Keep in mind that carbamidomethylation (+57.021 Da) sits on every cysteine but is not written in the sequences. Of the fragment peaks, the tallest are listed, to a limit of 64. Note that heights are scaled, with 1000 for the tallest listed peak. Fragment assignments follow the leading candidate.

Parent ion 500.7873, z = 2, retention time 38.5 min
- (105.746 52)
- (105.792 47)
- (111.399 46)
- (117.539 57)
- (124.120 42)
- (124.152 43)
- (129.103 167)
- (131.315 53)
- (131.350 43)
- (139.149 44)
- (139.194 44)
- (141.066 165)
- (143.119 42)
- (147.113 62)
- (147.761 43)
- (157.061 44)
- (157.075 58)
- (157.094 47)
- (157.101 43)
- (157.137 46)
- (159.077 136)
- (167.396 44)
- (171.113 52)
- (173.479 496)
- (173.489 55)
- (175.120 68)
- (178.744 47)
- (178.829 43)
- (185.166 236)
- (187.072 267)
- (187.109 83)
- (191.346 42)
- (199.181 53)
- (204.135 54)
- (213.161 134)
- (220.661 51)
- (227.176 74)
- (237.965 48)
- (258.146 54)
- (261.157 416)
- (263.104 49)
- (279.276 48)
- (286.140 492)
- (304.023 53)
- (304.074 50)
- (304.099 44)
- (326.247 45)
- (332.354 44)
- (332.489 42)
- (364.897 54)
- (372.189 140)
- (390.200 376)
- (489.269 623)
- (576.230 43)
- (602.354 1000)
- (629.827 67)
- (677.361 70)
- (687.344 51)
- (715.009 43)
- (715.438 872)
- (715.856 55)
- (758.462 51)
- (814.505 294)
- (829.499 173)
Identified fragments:
y1 147.113
y2 204.135
y3 261.157
y4 390.200
y5 489.269
y6 602.354
y7 715.438
y8 814.505
b2 187.072
b3 286.140
y1-H2O 129.103
y2-NH3 187.109
y4-H2O 372.189
a2 159.077
a3 258.146
int(VL-CO) 185.166
int(LL-CO) 199.181
int(VL) 213.161
int(LL) 227.176
int(VLL) 326.247
Leading candidate: ADVLLVEGGK, 99%
Modifications: none
Calculated mass: 999.5601 Da
Precursor error: -0.0 ppm
Backbone bonds with an ion: 8 of 9
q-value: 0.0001
Source protein: Molybdopterin-guanine dinucleotide biosynthesis protein B, putative (DVU_0589, Q72EI9)

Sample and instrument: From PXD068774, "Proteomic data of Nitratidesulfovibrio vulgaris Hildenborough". The sample is from Nitratidesulfovibrio vulgaris str. Hildenborough. Recorded for this sample: strain: Hildenborough DSM 644; material: whole cell pellet; treatment: no sulfamethoxazole; dose: 0 µM; medium: hydrogen, acetate, sulfate; time: day 31, late stationary phase; extract: tryptic digest of crude extract. The enzyme used for digestion was trypsin. MS instrument: Orbitrap Fusion | fragmentation: HCD.